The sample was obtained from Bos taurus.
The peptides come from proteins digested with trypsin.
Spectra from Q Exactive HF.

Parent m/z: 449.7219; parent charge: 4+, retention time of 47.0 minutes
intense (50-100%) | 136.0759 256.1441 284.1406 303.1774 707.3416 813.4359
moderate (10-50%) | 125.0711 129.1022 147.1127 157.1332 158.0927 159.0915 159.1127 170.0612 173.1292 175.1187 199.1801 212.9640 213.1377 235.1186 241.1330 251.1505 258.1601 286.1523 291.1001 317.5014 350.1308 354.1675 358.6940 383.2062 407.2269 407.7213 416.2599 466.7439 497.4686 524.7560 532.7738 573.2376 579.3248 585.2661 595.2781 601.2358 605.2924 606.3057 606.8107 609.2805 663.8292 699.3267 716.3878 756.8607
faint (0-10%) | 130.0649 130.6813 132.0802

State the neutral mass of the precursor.
1794.858 Da = 4 × (m/z − 1.00728).

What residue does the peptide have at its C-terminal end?
That is arginine (R).

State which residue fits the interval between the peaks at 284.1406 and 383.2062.
Observed difference: 99.0656. Matching residue: valine (V). Residue mass: 99.0684.

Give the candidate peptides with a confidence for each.
PWVSDFNHPHYLAGR
How sure: high, 99%

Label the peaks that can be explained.
immonium Y (136.0759); y1-NH3+ (158.0927); immonium W (159.0915); y1+ (175.1187); int HP (235.1186); a2+ (256.1441); b2+ (284.1406); y3-NH3+ (286.1523); y3+ (303.1774); y8+++ (317.5014); y6++ (358.6940); b3+ (383.2062); y7++ (407.2269); y4+ (416.2599); y9++ (532.7738); y5+ (579.3248); b5+ (585.2661); y10++ (606.3057); y10++ isotope (606.8107); b10++ (609.2805); y11++ (663.8292); y12++ (707.3416); y6+ (716.3878); y13++ (756.8607); y7+ (813.4359)

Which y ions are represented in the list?
y1, y3, y4, y5, y6, y7, y8, y9, y10, y11, y12 and y13.

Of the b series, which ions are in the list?
b2, b3, b5 and b10.